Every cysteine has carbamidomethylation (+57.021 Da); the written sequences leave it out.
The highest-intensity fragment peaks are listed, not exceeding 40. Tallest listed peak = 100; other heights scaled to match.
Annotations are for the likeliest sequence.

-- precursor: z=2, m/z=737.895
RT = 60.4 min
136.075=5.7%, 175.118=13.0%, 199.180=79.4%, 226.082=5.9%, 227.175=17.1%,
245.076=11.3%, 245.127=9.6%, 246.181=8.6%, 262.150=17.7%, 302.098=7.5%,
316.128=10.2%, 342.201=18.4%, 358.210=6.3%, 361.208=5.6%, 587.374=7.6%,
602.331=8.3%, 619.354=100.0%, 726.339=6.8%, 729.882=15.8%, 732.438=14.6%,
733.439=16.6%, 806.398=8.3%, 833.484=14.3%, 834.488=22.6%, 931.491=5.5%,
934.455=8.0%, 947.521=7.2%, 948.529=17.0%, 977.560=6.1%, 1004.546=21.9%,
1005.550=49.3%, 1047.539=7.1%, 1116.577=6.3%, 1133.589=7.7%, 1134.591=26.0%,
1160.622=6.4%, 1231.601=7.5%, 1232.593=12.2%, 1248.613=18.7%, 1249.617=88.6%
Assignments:
175.118 y(1) +R
262.150 y(2) +S
619.354 y(5) +PFI
732.438 y(6) +I
833.484 y(7) +T
947.521 y(8) +N
1004.546 y(9) +G
1133.589 y(10) +E
1248.613 y(11) +D
227.175 b(2) +LI
342.201 b(3) +D
245.127 y(2)-NH3
358.210 y(3)-NH3
602.331 y(5)-NH3
1231.601 y(11)-NH3
199.180 a(2)
245.076 int. DE
302.098 int. DEG
Suggested sequence: LIDEGNTIPFISR (0.99)
Mods: none
Chemical formula: C66H107N17O21
Theoretical neutral mass: 1473.7827 Da
Neutral mass: 1473.775 Da
Residues whose order the peaks leave open: P9-I11

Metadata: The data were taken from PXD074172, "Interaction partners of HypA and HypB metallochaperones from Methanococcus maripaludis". This one is from Methanococcus maripaludis. Experimental condition: material: Strep-Tactin affinity-purified protein complexes. Proteins were cut into peptides with trypsin. Tandem mass spectra were obtained on Orbitrap Fusion Lumos.